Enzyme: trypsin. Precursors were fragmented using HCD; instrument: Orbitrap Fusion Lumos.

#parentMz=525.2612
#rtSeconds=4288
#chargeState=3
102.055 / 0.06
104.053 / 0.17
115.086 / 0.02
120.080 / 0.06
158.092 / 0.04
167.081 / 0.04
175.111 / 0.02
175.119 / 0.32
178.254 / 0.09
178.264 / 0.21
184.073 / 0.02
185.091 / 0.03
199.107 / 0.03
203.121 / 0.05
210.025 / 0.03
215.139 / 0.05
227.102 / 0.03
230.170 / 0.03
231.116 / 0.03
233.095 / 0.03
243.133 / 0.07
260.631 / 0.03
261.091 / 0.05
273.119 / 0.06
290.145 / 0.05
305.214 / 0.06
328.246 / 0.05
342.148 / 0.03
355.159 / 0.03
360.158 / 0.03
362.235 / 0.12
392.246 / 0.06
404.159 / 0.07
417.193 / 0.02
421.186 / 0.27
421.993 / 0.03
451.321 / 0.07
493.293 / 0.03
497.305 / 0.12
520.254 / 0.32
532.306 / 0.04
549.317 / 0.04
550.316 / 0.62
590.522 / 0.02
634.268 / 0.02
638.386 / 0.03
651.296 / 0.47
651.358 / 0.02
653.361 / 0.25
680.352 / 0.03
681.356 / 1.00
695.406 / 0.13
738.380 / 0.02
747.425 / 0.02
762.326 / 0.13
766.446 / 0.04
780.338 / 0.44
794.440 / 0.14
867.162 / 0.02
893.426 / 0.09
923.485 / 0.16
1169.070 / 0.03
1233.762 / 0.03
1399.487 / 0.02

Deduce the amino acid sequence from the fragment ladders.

Precursor neutral mass is 1572.762 Da (m/z 525.2612, charge state 3+).

y series (read from the C-terminus; start 19.018, water plus a proton):
y1 175.119: +156.101 = R
y2 290.145: +115.026 = D
y3 421.186: +131.041 = M
y4 520.254: +99.068 = V
y5 651.296: +131.042 = M
y6 780.338: +129.042 = E
y7 893.426: +113.088 = L/I
What remains between the final y ion and the whole peptide (MH+)? 680.34 = a stretch of undetermined residues

Start at 1.007 (a proton) and follow the b series from the N-terminus:
b1 392.246: +391.239 = S with the terminal +304.21
b2 493.293: +101.047 = T
b3 550.316: +57.023 = G
b4 681.356: +131.040 = M
b5 794.440: +113.084 = L/I
b6 923.485: +129.045 = E

Sequence matched: [+304.2071]-STGMIEMVMDR (theoretical mass 1572.763 Da). These steps cannot tell L from I.

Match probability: 99%
Labelled peaks:
102.055  immonium E
104.053  immonium M
158.092  y(1)-17
175.119  y(1)
203.121  int MV-28
215.139  int IE-28
231.116  int MV
233.095  int EM-28
243.133  int IE
260.631  y(4)^2+
261.091  int EM
273.119  y(2)-17
290.145  y(2)
305.214  whole tag
342.148  int EMV-18
360.158  int EMV
392.246  b(1)
404.159  y(3)-17
421.186  y(3)
493.293  b(2)
520.254  y(4)
532.306  b(3)-18
550.316  b(3)
634.268  y(5)-17
651.296  y(5)
653.361  a(4)
681.356  b(4)
762.326  y(6)-18
766.446  a(5)
780.338  y(6)
794.440  b(5)
893.426  y(7)
923.485  b(6)